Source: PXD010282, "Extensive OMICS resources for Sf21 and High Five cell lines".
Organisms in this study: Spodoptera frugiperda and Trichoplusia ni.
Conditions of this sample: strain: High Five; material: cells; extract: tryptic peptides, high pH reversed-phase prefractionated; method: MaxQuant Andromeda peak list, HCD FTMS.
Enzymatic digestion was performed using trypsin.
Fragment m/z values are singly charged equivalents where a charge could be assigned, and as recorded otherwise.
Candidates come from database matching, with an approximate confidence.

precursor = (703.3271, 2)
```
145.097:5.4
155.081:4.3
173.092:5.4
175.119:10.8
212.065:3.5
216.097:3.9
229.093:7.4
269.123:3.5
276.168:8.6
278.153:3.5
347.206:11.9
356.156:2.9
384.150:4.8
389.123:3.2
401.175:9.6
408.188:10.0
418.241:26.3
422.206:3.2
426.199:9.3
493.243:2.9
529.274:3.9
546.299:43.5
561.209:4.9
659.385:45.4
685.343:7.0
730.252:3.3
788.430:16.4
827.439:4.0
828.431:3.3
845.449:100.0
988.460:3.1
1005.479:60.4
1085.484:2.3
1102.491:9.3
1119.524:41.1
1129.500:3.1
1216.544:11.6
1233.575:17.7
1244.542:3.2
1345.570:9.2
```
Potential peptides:
- ATNNC[Carbamidomethyl]GEIQAATR (0.99)
Elemental formula: C54H92N20O22S | Calculated mass: 1404.6416 Da | Mass error: -1.4 ppm | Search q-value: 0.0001 | Source protein: Ribonuclease H1-like (LOC113492828, A0A7E5VDC7) | Location: 51-63 | Organism: Trichoplusia ni | Residues the ladder does not order: A1-T2
Peak annotations: 145.097: a2+; 155.081: b2-H2O+; 173.092: b2+; 175.119: y1+; 216.097: internal-TN; 229.093: internal-NN; 269.123: b3-H2O+; 276.168: y2+; 347.206: y3+; 384.150: b4-NH3+; 389.123: internal-NNC[Carbamidomethyl]; 401.175: b4+; 418.241: y4+; 529.274: y5-NH3+; 546.299: y5+; 561.209: b5+; 659.385: y6+; 730.252: b7-NH3+; 788.430: y7+; 827.439: y8-H2O+; 845.449: y8+; 988.460: y9-NH3+; 1005.479: y9+; 1102.491: y10-NH3+; 1119.524: y10+; 1216.544: y11-NH3+; 1233.575: y11+